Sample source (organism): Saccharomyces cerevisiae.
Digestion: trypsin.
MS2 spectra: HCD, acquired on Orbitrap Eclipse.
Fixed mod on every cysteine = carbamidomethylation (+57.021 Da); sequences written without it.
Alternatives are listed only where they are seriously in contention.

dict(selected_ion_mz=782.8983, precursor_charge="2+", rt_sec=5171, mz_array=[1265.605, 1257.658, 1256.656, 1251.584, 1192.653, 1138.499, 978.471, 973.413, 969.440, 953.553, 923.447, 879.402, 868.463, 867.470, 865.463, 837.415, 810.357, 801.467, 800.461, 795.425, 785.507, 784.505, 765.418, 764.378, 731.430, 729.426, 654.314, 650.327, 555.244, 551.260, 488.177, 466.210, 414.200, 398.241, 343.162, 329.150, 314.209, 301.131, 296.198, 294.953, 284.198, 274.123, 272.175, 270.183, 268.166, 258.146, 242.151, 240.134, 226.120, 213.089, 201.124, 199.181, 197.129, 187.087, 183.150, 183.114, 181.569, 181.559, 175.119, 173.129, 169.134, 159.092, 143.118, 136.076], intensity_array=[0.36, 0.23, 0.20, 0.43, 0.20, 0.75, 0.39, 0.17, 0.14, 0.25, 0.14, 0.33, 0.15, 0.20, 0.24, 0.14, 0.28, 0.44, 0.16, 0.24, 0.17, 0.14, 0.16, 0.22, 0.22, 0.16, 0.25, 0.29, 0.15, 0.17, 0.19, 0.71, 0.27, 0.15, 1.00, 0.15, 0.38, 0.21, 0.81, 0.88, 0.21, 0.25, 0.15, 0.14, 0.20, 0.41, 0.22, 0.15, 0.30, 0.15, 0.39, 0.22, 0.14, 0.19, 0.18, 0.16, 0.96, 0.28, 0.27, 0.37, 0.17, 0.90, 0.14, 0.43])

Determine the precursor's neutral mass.
M = (m/z − 1.00728) × 2 = 1563.782 Da.

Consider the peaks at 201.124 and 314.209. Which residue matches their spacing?
The gap comes to 113.085. The residue that fits is leucine or isoleucine (L/I), residue mass 113.084.

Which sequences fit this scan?
ISILCVDNAIHYF
ID confidence: confident, 99%

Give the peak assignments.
[(136.076, "Imm-Y"), (173.129, "a2+"), (183.114, "b2-H2O+"), (201.124, "b2+"), (296.198, "b3-H2O+"), (314.209, "b3+"), (329.150, "y2+"), (414.200, "int DNAI"), (466.210, "y3+"), (650.327, "y5+"), (764.378, "y6+"), (879.402, "y7+"), (978.471, "y8+"), (1138.499, "y9+"), (1251.584, "y10+")]

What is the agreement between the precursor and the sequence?
m/z calculated: 782.8951. Resulting error: +4.1 ppm.

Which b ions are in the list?
b2 and b3.

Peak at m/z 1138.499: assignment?
m/z: 1138.499 | Ion: y9+ | Description: the last 9 residues (CVDNAIHYF), charge 1+

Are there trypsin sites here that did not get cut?
No.